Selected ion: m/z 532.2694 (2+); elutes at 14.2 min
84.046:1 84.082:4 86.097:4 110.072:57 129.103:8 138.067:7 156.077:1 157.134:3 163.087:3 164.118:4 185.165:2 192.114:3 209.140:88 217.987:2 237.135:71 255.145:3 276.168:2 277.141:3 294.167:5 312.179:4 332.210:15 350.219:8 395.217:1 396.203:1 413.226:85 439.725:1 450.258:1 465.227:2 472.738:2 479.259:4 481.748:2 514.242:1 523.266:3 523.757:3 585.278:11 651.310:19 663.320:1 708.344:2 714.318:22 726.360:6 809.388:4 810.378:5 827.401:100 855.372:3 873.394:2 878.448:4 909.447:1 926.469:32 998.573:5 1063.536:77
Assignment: HVIEGDHRT
How sure: confident, 99%
Alternative assignments: nothing close
Elemental formula: C44H70N16O15
Calculated mass: 1062.5207 Da
Backbone bonds with an ion: 7 of 8
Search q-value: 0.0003
Protein: Fatty acid synthase (FASN, P49327)
Protein positions: 2475-2483
Organism: Homo sapiens
Fragment ions:
mz,ion
276.168,y_2
413.226,y_3
585.278,y_5
714.318,y_6
827.401,y_7
926.469,y_8
237.135,b_2
350.219,b_3
479.259,b_4
651.310,b_6
472.738,b_8 2+
395.217,y_3-H2O
396.203,y_3-NH3
809.388,y_7-H2O
810.378,y_7-NH3
909.447,y_8-NH3
332.210,b_3-H2O
209.140,a_2
523.266,precursor-H2O 2+
523.757,precursor-NH3 2+
294.167,internal-HR
84.046,immonium E-H2O
86.097,immonium L/I
110.072,immonium H

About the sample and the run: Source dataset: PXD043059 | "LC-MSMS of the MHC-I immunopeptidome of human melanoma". The sample was obtained from Homo sapiens. Sample conditions: extract: MHC class I immunoprecipitated peptides. The workflow contained no protease digestion step. Instrument of acquisition: orbitrap.